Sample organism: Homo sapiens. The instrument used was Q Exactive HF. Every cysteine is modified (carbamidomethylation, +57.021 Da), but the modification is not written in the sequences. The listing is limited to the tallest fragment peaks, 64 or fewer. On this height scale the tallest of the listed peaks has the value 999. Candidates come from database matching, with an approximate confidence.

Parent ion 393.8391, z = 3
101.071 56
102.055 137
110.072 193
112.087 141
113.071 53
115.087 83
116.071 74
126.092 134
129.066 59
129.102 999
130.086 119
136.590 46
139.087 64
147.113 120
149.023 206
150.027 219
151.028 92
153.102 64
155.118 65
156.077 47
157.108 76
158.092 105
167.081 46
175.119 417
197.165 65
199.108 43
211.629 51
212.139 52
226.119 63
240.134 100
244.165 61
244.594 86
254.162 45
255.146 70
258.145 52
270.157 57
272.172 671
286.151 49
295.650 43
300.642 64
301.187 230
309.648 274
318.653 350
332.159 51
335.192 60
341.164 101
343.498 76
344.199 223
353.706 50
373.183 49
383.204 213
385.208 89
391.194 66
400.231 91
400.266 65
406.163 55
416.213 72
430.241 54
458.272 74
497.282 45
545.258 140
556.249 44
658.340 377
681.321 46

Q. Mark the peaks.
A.
mz,ion
101.071,immonium Q
102.055,a1
112.087,immonium R-NH3
136.590,y2^2
157.108,y1-H2O
158.092,y1-NH3
175.119,y1
240.134,b2-H2O
254.162,y2-H2O
255.146,y2-NH3
258.145,b2
272.172,y2
383.204,y3-NH3
400.231,y3
497.282,y4

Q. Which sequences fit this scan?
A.
1. EKEES(+79.97)PQPR	0.99

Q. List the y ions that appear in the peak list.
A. y1, y2, y3 and y4.